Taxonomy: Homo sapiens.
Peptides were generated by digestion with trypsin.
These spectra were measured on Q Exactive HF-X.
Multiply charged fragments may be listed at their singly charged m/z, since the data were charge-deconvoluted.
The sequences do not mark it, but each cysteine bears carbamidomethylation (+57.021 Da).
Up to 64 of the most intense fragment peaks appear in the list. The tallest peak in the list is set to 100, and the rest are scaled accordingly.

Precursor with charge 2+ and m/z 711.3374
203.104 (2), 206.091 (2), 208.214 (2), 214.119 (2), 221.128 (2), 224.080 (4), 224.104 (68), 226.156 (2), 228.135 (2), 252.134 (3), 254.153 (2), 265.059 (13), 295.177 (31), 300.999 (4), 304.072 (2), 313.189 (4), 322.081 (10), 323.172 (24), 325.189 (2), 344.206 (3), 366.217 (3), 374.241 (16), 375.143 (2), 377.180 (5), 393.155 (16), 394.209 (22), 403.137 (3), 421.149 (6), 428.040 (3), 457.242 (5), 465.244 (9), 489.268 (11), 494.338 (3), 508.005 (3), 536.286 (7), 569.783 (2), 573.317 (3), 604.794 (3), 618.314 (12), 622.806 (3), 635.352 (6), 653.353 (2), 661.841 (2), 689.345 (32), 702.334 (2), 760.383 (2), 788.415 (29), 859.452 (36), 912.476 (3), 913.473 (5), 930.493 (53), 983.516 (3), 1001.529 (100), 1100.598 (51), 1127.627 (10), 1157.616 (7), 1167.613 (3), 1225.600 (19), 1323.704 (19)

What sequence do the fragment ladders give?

With m/z 711.3374 and charge 2+, the precursor has a neutral mass of 1420.660 Da.

For the y series, read from the C-terminus and start from water plus a proton (19.018):
y 374.241: +355.223 = an unresolved gap
y 489.268: +115.027 = D
y 618.314: +129.046 = E
y 689.345: +71.031 = A
y 788.415: +99.070 = V
y 859.452: +71.037 = A
y 930.493: +71.041 = A
y 1001.529: +71.036 = A
y 1100.598: +99.069 = V
y 1157.616: +57.018 = G
The last y ion falls 264.05 short of MH+, which corresponds to an unresolved gap

b ladder from the N-terminus, baseline proton = 1.007:
b 265.059: +264.052 = an unresolved gap
b 322.081: +57.022 = G
b 421.149: +99.068 = V

The steps fix [gap 264.052]GVAAAVAED[gap 355.223], where a mass stands for residues that they leave open.

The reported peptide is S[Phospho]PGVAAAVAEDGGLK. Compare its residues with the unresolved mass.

264.052 = S[Phospho]P (calculated 264.051)
355.223 = GGLK (calculated 355.222)
The peptide's calculated mass is 1420.660 Da.

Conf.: 99%
Interpreted peaks:
m/z 1001.529: y11
m/z 224.104: b3-98
m/z 930.493: y10
m/z 1100.598: y12
m/z 859.452: y9
m/z 689.345: y7
m/z 788.415: y8
m/z 323.172: b4-98
m/z 394.209: b5-98
m/z 393.155: a4
m/z 374.241: y4
m/z 265.059: b2
m/z 618.314: y6
m/z 489.268: y5
m/z 322.081: b3
m/z 465.244: b6-98
m/z 536.286: b7-98
m/z 1157.616: y13
m/z 635.352: b8-98
m/z 421.149: b4
m/z 913.473: y10-17
m/z 457.242: y10-17(2+)
m/z 313.189: int. VAAA
m/z 983.516: y11-18
m/z 403.137: b4-18
m/z 912.476: y10-18
m/z 214.119: int. AAA
m/z 325.189: int. PGVA
m/z 702.334: prec-18(2+)
m/z 304.072: b3-18
m/z 254.153: int. PGV
m/z 228.135: int. GVA